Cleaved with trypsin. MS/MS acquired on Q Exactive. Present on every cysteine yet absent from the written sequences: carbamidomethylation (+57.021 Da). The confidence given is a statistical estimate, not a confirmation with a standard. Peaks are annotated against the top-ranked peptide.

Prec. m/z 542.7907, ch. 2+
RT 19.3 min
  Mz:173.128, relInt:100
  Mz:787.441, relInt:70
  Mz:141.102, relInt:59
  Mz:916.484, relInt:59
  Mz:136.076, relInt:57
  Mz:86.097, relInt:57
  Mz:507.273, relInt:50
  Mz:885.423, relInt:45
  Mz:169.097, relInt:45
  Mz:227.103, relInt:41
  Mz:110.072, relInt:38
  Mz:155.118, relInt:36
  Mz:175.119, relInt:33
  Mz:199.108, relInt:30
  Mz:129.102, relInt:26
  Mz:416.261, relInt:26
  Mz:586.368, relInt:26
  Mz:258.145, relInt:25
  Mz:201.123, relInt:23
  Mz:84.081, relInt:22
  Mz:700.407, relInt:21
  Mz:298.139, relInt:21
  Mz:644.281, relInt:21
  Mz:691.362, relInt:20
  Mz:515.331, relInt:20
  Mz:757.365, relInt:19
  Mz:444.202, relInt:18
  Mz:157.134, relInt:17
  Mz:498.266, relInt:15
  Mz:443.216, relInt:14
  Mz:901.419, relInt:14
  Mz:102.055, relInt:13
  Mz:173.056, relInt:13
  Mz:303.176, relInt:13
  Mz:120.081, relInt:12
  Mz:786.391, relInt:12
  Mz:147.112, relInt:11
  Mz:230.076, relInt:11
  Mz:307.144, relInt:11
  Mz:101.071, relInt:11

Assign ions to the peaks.
y1 175.119
y2 303.176
y3 416.261
y4 515.331
y5 586.368
y6 700.407
y7 787.441
y8 916.484
y9²⁺ 507.273
b2 169.097
b3 298.139
y9-H2O²⁺ 498.266
a2 141.102
int. PE-CO 199.108
int. PE 227.103
imm L/I 86.097
imm Q 101.071
imm E 102.055

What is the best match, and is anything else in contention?
APESNAVLQR (prob. 99%)
Apparently also in the isolation window: SLGALAEHCK, 2+, precursor 543.27. Ions: y1 147.112, b2 201.123, b3 258.145, y2 307.144, y3 444.202, y5 644.281, y6 757.365, y8 885.423